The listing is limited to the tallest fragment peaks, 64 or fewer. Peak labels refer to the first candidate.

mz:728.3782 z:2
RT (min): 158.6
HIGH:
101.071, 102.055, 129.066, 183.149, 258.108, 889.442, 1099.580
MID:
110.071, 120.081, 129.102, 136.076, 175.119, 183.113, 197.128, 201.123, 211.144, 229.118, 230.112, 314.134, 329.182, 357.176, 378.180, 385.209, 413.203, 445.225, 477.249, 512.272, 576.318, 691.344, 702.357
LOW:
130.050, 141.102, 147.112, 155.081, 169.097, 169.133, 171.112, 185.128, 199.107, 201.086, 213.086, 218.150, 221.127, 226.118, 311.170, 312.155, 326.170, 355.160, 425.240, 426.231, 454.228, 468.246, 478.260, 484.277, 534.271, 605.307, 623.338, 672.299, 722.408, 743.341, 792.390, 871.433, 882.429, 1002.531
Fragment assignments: y1 (147.112) | y2 (218.150) | y3 (378.180) | y4 (477.249) | y5 (576.318) | y6 (691.344) | y7 (792.390) | y8 (889.442) | y8^2+ (445.225) | y9 (1002.531) | y10 (1099.580) | b2 (129.066) | b3 (258.108) | b4 (357.176) | b5 (454.228) | y1-H2O (129.102) | y2-NH3 (201.123) | y8-H2O (871.433) | a2 (101.071) | a3 (230.112) | a4 (329.182) | a5 (426.231) | internal VP-CO (169.133) | internal PT-CO (171.112) | internal PI-CO (183.149) | internal VP (197.128) | internal PT (199.107) | internal AE (201.086) | internal PI (211.144) | internal EV (229.118) | internal PTD (314.134) | internal EVP (326.170) | internal PTDV (413.203) | internal PTDVV (512.272) | internal PIPTDV (623.338) | internal PTDVVC(cam) (672.299) | E immonium (102.055)
Top candidate: GAEVPIPTDVVC(cam)AK, probability 0.99
Chemical formula: C63H106N16O21S; Measured neutral mass: 1454.742 Da

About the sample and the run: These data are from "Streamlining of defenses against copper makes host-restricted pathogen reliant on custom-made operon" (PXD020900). Sample species: Bordetella bronchiseptica. The study examines how Bordetella species cope with copper excess. Bacteria grown in Stainer-Scholte medium with or without 2 mM CuSO4 were analysed by shotgun proteomics of soluble and insoluble fractions to find copper-induced proteins. The sample: material: cells; medium: Stainer-Scholte medium. The digesting enzyme was trypsin. Which instrument? Q Exactive.